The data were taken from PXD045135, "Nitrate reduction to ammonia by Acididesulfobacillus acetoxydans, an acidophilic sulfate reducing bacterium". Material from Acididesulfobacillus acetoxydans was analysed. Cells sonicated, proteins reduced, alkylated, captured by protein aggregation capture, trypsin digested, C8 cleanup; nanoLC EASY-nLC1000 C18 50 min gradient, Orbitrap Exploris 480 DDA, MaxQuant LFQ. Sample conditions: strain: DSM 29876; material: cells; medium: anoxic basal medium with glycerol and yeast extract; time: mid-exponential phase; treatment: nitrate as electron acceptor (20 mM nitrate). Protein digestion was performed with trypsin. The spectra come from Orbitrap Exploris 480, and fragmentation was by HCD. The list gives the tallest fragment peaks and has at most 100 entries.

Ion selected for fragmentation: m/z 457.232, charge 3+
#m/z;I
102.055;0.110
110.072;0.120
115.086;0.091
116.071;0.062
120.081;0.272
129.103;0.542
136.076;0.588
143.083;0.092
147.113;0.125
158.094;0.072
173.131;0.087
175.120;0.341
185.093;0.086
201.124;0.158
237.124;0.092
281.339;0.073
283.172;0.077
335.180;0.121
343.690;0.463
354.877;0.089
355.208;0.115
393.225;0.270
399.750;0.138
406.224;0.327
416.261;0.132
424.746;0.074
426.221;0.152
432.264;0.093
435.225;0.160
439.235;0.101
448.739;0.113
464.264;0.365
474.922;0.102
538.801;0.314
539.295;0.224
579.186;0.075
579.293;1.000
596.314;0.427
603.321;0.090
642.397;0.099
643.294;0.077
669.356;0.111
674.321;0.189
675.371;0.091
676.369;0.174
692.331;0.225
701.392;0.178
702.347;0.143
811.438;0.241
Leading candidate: AKFDETVDAAFR (highly likely)
Modifications: none; Chemical formula: C61H92N16O20; Order not fixed by the main ion series: A1-T6, A10-F11
Identified fragments: [(102.06, "imm E"), (120.08, "imm F"), (158.09, "y1-NH3"), (175.12, "y1"), (393.23, "y3"), (464.26, "y4"), (579.29, "y5"), (674.32, "b6-H2O"), (692.33, "b6")]